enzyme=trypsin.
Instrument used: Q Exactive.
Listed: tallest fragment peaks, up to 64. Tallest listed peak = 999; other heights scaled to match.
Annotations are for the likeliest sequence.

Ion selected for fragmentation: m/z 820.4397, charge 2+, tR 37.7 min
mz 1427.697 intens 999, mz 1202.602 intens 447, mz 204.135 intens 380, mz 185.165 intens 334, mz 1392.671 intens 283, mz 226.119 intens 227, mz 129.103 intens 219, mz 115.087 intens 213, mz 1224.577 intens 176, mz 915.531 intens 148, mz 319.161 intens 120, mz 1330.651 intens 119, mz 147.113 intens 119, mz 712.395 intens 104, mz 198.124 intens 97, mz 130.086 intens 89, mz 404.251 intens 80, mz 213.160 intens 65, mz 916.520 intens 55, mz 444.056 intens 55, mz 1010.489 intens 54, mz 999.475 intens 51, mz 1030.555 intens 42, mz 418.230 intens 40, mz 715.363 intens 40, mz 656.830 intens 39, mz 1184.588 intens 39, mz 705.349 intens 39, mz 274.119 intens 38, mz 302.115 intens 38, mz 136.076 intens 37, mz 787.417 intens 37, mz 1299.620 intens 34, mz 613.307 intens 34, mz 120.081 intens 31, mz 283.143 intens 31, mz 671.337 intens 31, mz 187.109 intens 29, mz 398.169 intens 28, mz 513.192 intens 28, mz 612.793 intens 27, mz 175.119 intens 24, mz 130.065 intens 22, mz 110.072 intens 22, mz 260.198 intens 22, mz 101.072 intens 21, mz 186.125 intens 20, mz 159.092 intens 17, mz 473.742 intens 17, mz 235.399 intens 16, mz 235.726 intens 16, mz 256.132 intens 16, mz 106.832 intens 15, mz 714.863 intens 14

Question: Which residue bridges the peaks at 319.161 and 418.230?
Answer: Spacing 99.069 -> valine (V), residue mass 99.068.

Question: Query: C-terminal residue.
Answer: Lysine (K)

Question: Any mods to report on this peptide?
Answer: No.

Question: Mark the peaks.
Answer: 147.113 = y1 +K, 204.135 = y2 +G, 319.161 = y3 +D, 418.230 = y4 +V, 915.531 = y8, 1030.555 = y9 +D, 1202.602 = y11 +GD, 1330.651 = y12 +Q, 213.160 = b2 +IV, 129.103 = y1-H2O, 130.086 = y1-NH3, 186.125 = y2-H2O, 187.109 = y2-NH3, 1184.588 = y11-H2O, 656.830 = y12-H2O^2+, 705.349 = y13-H2O^2+, 185.165 = a2, 198.124 = internal PQ-CO, 226.119 = internal PQ, 283.143 = internal PQG, 398.169 = internal PQGD, 513.192 = internal PQGDD, 101.072 = immonium Q

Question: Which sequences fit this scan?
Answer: IVPQGDDVRIEVDGK
Match probability: 99%

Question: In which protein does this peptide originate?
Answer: Chaperone protein DnaK (dnaK, A0AA87TFF2, Treponema medium), residues 90 to 104.